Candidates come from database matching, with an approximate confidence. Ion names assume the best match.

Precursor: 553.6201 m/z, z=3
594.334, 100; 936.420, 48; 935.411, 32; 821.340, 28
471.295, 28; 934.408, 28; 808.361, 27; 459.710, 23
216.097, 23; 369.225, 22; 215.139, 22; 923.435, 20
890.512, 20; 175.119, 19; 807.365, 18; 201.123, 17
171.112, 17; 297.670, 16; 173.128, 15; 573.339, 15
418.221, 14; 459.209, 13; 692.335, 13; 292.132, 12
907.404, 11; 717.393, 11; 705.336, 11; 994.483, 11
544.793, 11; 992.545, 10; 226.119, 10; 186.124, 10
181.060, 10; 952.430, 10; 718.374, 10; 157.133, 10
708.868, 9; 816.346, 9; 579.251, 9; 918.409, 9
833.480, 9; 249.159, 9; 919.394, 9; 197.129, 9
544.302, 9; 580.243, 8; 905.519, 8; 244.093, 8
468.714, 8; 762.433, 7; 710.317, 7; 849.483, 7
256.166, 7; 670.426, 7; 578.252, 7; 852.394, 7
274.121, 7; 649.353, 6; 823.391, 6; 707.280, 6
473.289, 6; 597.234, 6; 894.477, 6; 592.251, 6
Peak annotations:
175.119,y1
215.139,a2
297.670,y5++
369.225,y3
459.209,b4
594.334,y5
708.868,y12++
821.340,b7-H2O
935.411,b8-NH3
952.430,b8
Proposed peptide: EISEEHNLIPQPPR
Assignment confidence: highly likely
Theoretical neutral mass: 1657.8424 Da
Precursor error: -2.4 ppm
Bond coverage: 6 of 13
Protein match: DNA polymerase delta subunit 2 (Pold2, A0A9J7EZU6)
Position in protein: 129-142
Order taken from the database: E1-I2, S3-E4, E5-L8, P10-Q11
Apparently also in the isolation window: IAAFLQC(cam)ER (2+, m/z 554.28): b3 256.166, y4 592.251, y5 705.336, y7 923.435, y8 994.483

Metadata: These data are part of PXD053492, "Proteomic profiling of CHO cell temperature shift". The specimen is from Cricetulus griseus. Sample conditions: strain: CHO-K1 (monoclonal antibody producing); material: cells; medium: SFM-II; treatment: temperature shift to 31 °C. The protease here was trypsin. Spectra were recorded on Orbitrap Eclipse using HCD fragmentation.